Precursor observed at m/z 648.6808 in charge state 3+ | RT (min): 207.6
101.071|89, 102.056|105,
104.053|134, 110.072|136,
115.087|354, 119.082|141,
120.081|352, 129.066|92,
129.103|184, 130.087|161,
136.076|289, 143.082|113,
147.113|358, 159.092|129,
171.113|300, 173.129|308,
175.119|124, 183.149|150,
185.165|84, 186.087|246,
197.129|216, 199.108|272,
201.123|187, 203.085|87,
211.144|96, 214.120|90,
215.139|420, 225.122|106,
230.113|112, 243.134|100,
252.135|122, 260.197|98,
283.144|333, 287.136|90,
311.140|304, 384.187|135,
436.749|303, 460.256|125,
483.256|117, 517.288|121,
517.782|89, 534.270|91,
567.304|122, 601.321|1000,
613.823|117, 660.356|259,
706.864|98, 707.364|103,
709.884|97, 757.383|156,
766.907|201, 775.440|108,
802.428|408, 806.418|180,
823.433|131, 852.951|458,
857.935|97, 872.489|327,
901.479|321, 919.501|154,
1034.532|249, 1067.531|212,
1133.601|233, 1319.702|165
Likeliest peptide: [Carbamyl]-VPTANVSVVDLTC[Carbamidomethyl]RLEK (confidence 0.98)
PTMs: carbamylation on the N-terminus and carbamidomethylation on C13; Chemical formula: C82H142N24O28S; Intensity explained: 44%
Ion assignments: 102.06 is imm E; 115.09 is a1; 129.10 is y1-H2O; 130.09 is y1-NH3; 143.08 is b1; 147.11 is y1; 287.14 is int. TAN; 384.19 is int. PTAN; 460.26 is y7²⁺; 483.26 is int. PTANV; 567.30 is y9²⁺; 601.32 is y16³⁺; 660.36 is y11²⁺; 709.88 is y12²⁺; 766.91 is y13²⁺; 802.43 is y14²⁺; 806.42 is y6; 852.95 is y15²⁺; 901.48 is y16²⁺; 919.50 is y7; 1034.53 is y8; 1133.60 is y9; 1319.70 is y11

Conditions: The sample was obtained from Homo sapiens. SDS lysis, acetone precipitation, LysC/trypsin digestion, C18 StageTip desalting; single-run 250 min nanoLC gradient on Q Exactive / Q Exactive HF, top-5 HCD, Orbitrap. Proteins were subjected to digestion with trypsin. Tandem mass spectra were obtained by HCD.